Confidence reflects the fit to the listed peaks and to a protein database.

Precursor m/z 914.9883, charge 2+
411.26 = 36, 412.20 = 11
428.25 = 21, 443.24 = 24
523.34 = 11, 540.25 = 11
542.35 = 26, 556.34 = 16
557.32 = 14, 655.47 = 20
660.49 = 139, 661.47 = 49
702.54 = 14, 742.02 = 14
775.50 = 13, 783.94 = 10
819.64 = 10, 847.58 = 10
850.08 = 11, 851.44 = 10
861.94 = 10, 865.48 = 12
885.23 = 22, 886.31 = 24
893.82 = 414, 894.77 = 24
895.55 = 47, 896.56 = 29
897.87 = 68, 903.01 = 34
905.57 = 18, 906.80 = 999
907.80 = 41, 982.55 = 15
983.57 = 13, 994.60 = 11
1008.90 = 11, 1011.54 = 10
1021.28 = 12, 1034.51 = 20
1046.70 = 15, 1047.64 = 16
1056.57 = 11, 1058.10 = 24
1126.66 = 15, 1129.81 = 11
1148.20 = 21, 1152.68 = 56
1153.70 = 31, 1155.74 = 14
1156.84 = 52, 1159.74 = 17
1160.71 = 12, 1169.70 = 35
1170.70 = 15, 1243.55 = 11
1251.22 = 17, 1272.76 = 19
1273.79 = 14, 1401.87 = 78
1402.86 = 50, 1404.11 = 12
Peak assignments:
* 411.26 = b3-NH3+
* 412.20 = b3-NH3+ isotope
* 428.25 = b3+
* 660.49 = y6+
* 661.47 = y6+ isotope
* 895.55 = b7-NH3+
* 896.56 = b7-NH3+ isotope
* 1152.68 = b10-NH3+
* 1153.70 = b10-NH3+ isotope
* 1169.70 = b10+
* 1170.70 = b10+ isotope
* 1401.87 = y13+
* 1402.86 = y13+ isotope
Top hit: [+43.0058]-RIDEILEAADAIMVAR
Match confidence: very low
Precursor neutral mass: 1827.962 Da

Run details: This sample is of Acidithiobacillus caldus origin. Sample conditions: strain: DSM 8584; genome: GCF_000175575.2; setting: axenic continuous culture, 38 °C; medium: Mackintosh basal salt medium with 5 mM potassium tetrathionate, pH 2.0. Proteolysis was carried out with trypsin. Instrument used: LTQ Orbitrap Elite. Fragmentation used: CID. Expect fragment mass errors of up to 0.5 m/z.